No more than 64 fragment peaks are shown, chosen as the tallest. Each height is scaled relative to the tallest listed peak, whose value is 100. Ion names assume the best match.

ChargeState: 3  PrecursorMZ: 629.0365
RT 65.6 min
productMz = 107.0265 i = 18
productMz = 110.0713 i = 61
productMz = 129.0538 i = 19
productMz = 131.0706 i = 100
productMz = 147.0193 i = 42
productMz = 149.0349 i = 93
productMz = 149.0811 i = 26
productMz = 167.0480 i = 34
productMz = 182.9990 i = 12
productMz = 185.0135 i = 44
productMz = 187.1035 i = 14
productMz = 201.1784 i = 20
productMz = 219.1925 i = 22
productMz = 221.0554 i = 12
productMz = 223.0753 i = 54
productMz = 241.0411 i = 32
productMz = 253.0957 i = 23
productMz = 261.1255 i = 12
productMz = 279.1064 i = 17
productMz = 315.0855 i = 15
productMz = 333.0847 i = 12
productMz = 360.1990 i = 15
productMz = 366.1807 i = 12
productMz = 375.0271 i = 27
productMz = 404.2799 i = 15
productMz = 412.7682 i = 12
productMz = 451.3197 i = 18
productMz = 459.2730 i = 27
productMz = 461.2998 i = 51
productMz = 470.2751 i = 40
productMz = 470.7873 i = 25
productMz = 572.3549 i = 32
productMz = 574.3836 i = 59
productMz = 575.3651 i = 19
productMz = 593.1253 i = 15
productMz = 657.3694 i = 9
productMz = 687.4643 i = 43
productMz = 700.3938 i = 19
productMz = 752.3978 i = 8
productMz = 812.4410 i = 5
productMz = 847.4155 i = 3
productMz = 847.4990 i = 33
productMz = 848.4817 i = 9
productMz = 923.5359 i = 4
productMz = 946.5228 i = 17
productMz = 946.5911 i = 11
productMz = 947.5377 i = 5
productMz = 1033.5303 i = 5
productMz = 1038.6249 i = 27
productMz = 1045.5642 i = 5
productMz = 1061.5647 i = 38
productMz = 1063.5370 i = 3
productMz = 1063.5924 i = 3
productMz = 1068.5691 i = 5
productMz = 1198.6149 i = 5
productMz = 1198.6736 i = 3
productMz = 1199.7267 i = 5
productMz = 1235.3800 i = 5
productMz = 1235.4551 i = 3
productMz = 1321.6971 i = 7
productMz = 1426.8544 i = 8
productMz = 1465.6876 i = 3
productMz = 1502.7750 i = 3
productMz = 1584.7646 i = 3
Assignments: 360.1990 y4, 459.2730 y5 +V, 572.3549 y6 +L, 1061.5647 y10, 1198.6149 y11 +H, 404.2799 b1 +[iTRAQ8plex]-V, 461.2998 b2 +G, 574.3836 b3 +L, 687.4643 b4 +I, 412.7682 b5++ +H, 470.2751 b6++ +D, 1038.6249 b7 +V, 657.3694 b9++ +FQ, 1426.8544 b10 +L, 847.4990 b14-NH3++, 110.0713 imm(H)
Possible peptides: {"[iTRAQ8plex]-VGLIHDVFQLVGAGR": "99%"}
Elemental formula: C79[13C]7H141N24[15N]O22
Theoretical neutral mass: 1884.0888 Da
Explained intensity: 35%
Bond coverage: 10 of 14
Protein's organism: Homo sapiens
Measured neutral mass: 1884.088 Da

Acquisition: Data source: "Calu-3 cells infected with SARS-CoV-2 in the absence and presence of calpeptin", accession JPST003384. Origin (species): Homo sapiens. Sample conditions: strain: Calu-3; material: cells. The peptides result from digestion with trypsin. Instrument: TripleTOF 5600.